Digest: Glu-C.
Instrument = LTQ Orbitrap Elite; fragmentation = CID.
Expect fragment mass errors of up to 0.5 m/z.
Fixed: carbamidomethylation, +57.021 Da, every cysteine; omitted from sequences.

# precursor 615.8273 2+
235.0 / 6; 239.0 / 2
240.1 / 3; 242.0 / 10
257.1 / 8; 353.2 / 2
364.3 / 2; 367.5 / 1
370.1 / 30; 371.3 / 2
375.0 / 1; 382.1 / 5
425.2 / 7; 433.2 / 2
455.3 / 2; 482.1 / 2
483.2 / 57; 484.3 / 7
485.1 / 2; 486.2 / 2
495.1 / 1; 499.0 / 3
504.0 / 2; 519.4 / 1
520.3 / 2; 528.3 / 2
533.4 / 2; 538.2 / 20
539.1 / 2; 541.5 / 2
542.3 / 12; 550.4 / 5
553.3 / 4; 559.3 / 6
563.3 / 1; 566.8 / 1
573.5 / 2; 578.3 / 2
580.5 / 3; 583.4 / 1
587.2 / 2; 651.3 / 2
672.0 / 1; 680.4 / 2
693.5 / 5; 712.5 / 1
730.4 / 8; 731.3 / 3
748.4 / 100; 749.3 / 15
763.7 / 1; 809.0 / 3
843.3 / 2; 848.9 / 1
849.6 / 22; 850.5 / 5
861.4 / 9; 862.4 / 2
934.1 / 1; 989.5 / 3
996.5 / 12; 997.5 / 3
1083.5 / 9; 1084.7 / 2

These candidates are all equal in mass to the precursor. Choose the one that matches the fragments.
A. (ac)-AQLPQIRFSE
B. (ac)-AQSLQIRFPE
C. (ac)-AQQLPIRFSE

C, peptide (ac)-AQQLPIRFSE.

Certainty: secure
Ion assignments: 235.0 [y2], 242.0 [b2], 353.2 [b3-NH3], 370.1 [b3], 382.1 [y3], 425.2 [b7^2], 455.3 [a4], 483.2 [b4], 484.3 [b4+i], 538.2 [y4], 539.1 [y4+i], 542.3 [b9^2], 559.3 [y9^2], 693.5 [b6], 730.4 [y6-H2O], 748.4 [y6], 749.3 [y6+i], 849.6 [b7], 850.5 [b7+i], 861.4 [y7], 862.4 [y7+i], 989.5 [y8], 996.5 [b8], 997.5 [b8+i], 1083.5 [b9], 1084.7 [b9+i]